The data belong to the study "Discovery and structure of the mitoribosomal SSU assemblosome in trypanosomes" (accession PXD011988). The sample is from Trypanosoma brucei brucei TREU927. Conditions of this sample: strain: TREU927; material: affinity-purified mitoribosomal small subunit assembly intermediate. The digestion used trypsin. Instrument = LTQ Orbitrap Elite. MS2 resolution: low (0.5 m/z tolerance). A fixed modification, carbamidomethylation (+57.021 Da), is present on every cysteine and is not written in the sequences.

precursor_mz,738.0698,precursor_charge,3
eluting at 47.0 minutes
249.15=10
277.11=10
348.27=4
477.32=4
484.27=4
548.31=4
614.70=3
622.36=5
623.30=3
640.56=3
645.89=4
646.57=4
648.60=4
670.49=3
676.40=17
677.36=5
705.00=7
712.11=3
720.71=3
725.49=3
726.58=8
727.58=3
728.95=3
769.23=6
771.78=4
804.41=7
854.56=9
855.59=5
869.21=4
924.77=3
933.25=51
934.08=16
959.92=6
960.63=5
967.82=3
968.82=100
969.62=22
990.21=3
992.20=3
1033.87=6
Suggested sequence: YIAPLLLHTESGLQGAAGSVSK (prob. 99%)
Intensity explained: 62% | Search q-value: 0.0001 | Protein: Uncharacterized protein (Tb08.26N11.110, Q582A8) | Position in protein: 413-434 | Organism: Trypanosoma brucei
What each peak is: 968.82: y20^2, 933.25: y19^2, 676.40: y8, 249.15: a2, 277.11: b2, 804.41: y9, 705.00: b13^2, 677.36: y8 iso1, 348.27: b3, 477.32: y5, 548.31: y6, 648.60: b12^2, 646.57: y14^2, 990.21: b20^2